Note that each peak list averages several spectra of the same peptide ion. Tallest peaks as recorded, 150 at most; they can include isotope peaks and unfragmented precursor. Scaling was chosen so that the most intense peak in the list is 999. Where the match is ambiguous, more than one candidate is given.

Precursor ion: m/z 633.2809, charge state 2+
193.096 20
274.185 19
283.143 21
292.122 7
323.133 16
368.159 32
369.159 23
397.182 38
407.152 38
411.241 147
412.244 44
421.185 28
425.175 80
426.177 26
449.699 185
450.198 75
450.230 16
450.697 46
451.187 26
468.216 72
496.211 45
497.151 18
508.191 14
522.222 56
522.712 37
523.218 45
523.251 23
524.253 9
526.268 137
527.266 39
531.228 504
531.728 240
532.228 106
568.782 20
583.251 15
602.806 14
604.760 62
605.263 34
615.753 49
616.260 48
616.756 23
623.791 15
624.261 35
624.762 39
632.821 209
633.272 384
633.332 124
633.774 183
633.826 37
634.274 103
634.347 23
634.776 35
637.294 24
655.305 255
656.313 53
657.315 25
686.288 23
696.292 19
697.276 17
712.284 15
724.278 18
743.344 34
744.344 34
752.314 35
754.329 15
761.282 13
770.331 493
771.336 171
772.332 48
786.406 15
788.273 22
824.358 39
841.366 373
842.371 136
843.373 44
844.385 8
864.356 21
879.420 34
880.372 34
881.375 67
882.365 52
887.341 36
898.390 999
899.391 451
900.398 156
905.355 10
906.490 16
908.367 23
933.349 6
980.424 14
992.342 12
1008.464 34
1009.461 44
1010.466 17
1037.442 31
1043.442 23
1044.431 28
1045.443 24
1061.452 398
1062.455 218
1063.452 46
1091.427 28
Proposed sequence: GFYGADEDHVR
How sure: 0.99
Calculated mass: 1264.5473 Da; Intensity explained: 83%; Backbone bonds with an ion: 10 of 10; Residues the ladder does not order: none
Fragment ions:
274.19,y2
292.12,internal YGA
368.16,b3
397.18,a4
407.15,internal YGAD
411.24,y3
412.24,y3 13C
421.19,y7++
425.18,b4
426.18,b4 13C
449.70,y8++
450.20,y8++ 13C
450.70,y8++ 13C2
468.22,a5
496.21,b5
497.15,internal DEDH
522.22,y9-H2O++
522.71,y9-NH3++
523.22,y9-NH3++ 13C
526.27,y4
527.27,y4 13C
531.23,y9++
531.73,y9++ 13C
532.23,y9++ 13C2
604.76,y10++
605.26,y10++ 13C
624.26,p-H2O++
624.76,p-NH3++
633.27,p++
633.77,p++ 13C
634.27,p++ 13C2
634.78,p++ 13C3
637.29,y5-H2O
655.31,y5
656.31,y5 13C
657.32,y5 13C2
752.31,y6-H2O
770.33,y6
771.34,y6 13C
772.33,y6 13C2
841.37,y7
842.37,y7 13C
843.37,y7 13C2
844.39,y7 13C3
880.37,y8-H2O
898.39,y8
899.39,y8 13C
900.40,y8 13C2
1043.44,y9-H2O
1044.43,y9-NH3
1045.44,y9-NH3 13C
1061.45,y9
1062.46,y9 13C
1063.45,y9 13C2
1091.43,b10

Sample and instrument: The sample analysed here came from Zea mays. Fragmentation | CID.